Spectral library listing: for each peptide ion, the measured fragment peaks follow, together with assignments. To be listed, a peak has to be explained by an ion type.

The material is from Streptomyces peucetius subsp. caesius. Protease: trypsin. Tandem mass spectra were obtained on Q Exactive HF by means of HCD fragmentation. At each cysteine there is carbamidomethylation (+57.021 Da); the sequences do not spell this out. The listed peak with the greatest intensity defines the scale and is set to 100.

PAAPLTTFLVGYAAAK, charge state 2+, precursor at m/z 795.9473
120.081	24 imm F;
129.102	32 y1-H2O;
130.087	7 y1-NH3;
136.076	19 imm Y;
141.102	46 a2;
147.113	11 y1;
169.097	100 b2;
183.149	27 internal PL-CO;
185.166	6 internal LV-CO;
197.129	8 internal LT-H2O;
200.139	6 y2-H2O;
201.123	6 y2-NH3;
211.145	17 internal PL;
213.160	4 internal LV;
215.139	5 internal LT;
218.151	12 y2;
240.134	46 b3;
261.162	3 internal FL;
282.184	4 internal APL;
289.187	7 y3;
294.183	9 internal PLT-H2O;
312.191	11 internal PLT;
337.186	4 b4;
360.225	9 y4;
363.164	4 internal GYAA;
463.256	3 internal LTTF;
560.307	5 internal PLTTF;
580.310	20 y6;
667.378	5 y13-H2O++;
679.380	17 y7;
792.456	12 y8;
939.523	10 y9;
1040.585	14 y10;
1141.629	25 y11;
1351.762	25 y13
Certainty: 99%

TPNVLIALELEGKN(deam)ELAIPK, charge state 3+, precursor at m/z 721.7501
171.113	19 a2;
199.108	20 b2;
226.156	18 y2-H2O;
244.166	100 y2;
295.140	3 b3-H2O;
298.212	5 internal LIA;
300.157	4 internal LEG;
311.171	19 internal PNV;
313.150	10 b3;
327.202	8 y6-NH3++;
357.250	7 y3;
358.159	3 internal N(deam)EL;
384.225	12 y7-H2O++;
412.220	13 b4;
424.255	10 internal PNVL;
427.255	7 internal IALE;
429.199	11 internal ELEG;
525.301	7 b5;
537.340	4 internal PNVLI;
608.376	4 internal PNVLIA;
638.391	4 b6;
763.427	3 y14++;
785.434	9 y7;
876.512	4 y16++;
1082.576	9 y10-NH3;
1212.675	5 y11
Certainty: 90%